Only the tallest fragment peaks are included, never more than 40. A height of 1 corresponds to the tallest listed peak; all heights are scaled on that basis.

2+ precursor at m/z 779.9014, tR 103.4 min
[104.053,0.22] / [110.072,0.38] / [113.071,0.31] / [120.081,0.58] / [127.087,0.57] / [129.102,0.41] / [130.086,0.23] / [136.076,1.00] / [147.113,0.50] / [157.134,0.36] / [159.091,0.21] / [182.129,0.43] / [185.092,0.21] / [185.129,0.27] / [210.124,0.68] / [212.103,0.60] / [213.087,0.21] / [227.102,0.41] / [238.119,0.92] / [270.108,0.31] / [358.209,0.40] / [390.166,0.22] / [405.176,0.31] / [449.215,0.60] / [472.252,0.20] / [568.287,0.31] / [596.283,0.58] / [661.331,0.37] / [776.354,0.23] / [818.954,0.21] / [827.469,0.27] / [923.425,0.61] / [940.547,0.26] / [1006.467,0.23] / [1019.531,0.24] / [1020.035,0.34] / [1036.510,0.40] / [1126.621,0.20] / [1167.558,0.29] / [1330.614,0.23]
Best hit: PDGYWIEILNPNK
How sure: 99%
Runners-up: none close
Elemental formula: C73H107N17O21 | Calculated monoisotopic mass: 1557.7827 Da | Intensity explained: 29% | Backbone bonds with an ion: 8 of 12 | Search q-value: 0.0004 | Protein match: Lactoylglutathione lyase (Glo1, Q9CPU0) | Specificity: one end was not made by the enzyme
Peaks accounted for:
129.102,y1-H2O
130.086,y1-NH3
136.076,Y immonium
147.113,y1
159.091,W immonium
185.092,a2
213.087,b2
270.108,b3
358.209,y3
472.252,y4
827.469,y7
940.547,y8
1126.621,y9

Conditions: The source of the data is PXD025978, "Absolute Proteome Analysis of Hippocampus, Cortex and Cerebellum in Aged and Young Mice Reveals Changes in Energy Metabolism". Species: Mus musculus. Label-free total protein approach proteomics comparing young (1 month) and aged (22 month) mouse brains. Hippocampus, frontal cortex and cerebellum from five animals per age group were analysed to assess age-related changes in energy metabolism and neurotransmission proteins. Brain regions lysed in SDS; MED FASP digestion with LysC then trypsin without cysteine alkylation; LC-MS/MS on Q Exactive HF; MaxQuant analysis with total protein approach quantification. Recorded for this sample: strain: C57BL/10J; extract: SDS lysate, MED FASP LysC and trypsin digest. Protein digestion was performed with trypsin. MS instrument: Q Exactive HF | fragmentation: HCD.